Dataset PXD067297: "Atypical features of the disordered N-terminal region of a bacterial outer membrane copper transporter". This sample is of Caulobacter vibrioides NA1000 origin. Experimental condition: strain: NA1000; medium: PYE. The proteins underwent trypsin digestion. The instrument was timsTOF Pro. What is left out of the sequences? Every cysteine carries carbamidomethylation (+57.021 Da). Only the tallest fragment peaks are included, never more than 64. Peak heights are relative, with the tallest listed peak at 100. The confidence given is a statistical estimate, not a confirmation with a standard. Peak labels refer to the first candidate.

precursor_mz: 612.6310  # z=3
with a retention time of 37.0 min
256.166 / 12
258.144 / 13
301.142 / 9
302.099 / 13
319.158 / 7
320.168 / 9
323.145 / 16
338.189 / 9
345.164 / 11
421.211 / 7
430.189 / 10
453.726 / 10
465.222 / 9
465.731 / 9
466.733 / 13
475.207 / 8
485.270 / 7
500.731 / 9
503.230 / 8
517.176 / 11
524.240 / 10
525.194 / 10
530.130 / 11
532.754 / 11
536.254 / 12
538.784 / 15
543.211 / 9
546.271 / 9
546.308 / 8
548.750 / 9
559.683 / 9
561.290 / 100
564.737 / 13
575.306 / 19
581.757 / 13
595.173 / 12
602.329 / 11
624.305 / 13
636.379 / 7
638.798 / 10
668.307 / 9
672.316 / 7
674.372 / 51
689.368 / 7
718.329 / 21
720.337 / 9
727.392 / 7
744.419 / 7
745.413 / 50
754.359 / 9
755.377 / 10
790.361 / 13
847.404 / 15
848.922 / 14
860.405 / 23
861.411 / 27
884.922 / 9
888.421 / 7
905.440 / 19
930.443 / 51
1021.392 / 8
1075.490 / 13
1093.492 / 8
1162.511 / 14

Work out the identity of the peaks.
y_3+ at 319.158, y_5+ at 561.290, y_6+ at 674.372, y_7+ at 745.413, y_8+ at 905.440, y_13++ at 754.359, y_14++ at 847.404, b_4+ at 485.270, b_7+ at 860.405, b_10+ at 1162.511, b_10++ at 581.757, y_4-H2O+ at 430.189, y_7-H2O+ at 727.392, y_8-NH3+ at 888.421, internal EDG at 302.099

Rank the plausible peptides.
#1 AAWRPYDACALIEDGK (firm)

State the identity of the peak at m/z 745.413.
At m/z 745.413 the ion is y_7+, which denotes the last 7 residues (ALIEDGK), charge 1+.

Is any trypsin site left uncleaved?
Missed cleavages: none.

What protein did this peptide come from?
S-formylglutathione hydrolase (CCNA_02600, A0A0H3CB24), residues 194 to 209.